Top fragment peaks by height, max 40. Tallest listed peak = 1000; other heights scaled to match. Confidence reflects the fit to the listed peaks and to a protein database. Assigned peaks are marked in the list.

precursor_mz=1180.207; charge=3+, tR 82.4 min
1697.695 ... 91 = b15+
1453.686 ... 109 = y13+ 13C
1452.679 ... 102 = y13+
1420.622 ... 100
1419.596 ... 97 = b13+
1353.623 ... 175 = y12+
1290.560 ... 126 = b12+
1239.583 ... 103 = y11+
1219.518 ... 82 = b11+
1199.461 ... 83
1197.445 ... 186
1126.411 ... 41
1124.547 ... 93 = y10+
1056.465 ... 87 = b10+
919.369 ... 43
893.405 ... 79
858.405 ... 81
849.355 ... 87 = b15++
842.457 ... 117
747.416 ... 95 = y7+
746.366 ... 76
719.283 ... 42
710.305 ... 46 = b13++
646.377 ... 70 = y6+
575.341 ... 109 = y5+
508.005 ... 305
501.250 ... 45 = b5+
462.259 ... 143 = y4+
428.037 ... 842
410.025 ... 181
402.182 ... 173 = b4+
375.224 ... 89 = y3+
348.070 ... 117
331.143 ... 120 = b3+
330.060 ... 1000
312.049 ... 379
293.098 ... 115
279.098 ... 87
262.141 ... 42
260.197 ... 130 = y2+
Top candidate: MAQAVAEMSHYAEYDYLIVNDDFDTALSDLK 0.99
Backbone bonds with an ion: 18 of 30; Neutral mass: 3537.599 Da; Order not fixed by the main ion series: M1-Q3, A6-H10, Y14-D15, Y16-I18, D22-D24, L30-K31

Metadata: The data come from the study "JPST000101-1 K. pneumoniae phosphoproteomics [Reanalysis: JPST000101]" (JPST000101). The sample originates from Klebsiella pneumoniae. Experimental condition: extract: phosphopeptide enrichment. Peptides were generated by digestion with trypsin. What were the spectra measured on? TripleTOF 5600.